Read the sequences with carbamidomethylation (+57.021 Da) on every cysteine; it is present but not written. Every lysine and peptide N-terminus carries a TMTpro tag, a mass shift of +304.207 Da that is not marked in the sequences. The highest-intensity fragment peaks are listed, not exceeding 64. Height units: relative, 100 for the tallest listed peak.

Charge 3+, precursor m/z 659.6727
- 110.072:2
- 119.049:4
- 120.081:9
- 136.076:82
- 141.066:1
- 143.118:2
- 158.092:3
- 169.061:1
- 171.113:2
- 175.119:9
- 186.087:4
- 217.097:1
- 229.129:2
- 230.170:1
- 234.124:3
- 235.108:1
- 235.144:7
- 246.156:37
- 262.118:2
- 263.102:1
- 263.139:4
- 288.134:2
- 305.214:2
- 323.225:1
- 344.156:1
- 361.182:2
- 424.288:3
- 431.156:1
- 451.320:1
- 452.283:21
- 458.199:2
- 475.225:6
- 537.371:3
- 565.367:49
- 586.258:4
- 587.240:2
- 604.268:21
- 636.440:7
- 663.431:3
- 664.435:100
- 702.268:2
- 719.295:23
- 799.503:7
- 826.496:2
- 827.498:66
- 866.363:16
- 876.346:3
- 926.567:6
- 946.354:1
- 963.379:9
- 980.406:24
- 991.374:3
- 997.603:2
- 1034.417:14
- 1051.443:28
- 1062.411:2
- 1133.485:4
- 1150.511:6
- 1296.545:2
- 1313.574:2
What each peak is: 664.44 is b(3); 136.08 is Imm-Y; 827.50 is b(4); 565.37 is b(2); 246.16 is y(2); 1051.44 is y(9); 980.41 is y(8); 719.30 is y(6); 604.27 is y(5); 452.28 is b(1); 866.36 is y(7); 1034.42 is y(9)-NH3; 120.08 is Imm-F; 175.12 is y(1); 963.38 is y(8)-NH3; 235.14 is int(VY-CO); 636.44 is a(3); 799.50 is a(4); 926.57 is b(5); 475.23 is y(4); 1150.51 is y(10); 586.26 is y(5)-H2O; 1133.49 is y(10)-NH3; 263.14 is int(VY); 186.09 is int(AN); 158.09 is y(1)-NH3; 537.37 is a(2); 424.29 is a(1); 234.12 is int(NF-CO); 1313.57 is y(11); 229.13 is y(2)-NH3; 997.60 is b(6); 305.21 is whole tag; 458.20 is y(4)-NH3; 1296.55 is y(11)-NH3; 361.18 is y(3); 702.27 is y(6)-NH3; 143.12 is int(VA-CO); 587.24 is y(5)-NH3; 262.12 is int(NF); 171.11 is int(VA); 263.10 is int(FD); 344.16 is y(3)-NH3; 235.11 is int(FD-CO)
Ranked matches: {"FLVYVANFDENDAR": "almost certain"}
Modifications: only the fixed ones | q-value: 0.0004 | Taxon: Python bivittatus | Precursor neutral mass: 1975.996 Da

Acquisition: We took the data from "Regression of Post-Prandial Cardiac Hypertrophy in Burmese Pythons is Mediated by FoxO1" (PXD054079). Source species: Python bivittatus. Conditions of this sample: material: heart ventricle tissue; mixed: pooled feeding timepoints (TMT multiplex). Proteins were digested with trypsin. The mass spectrometer was Q Exactive HF-X. Multiply charged fragments may be listed at their singly charged m/z, since the data were charge-deconvoluted.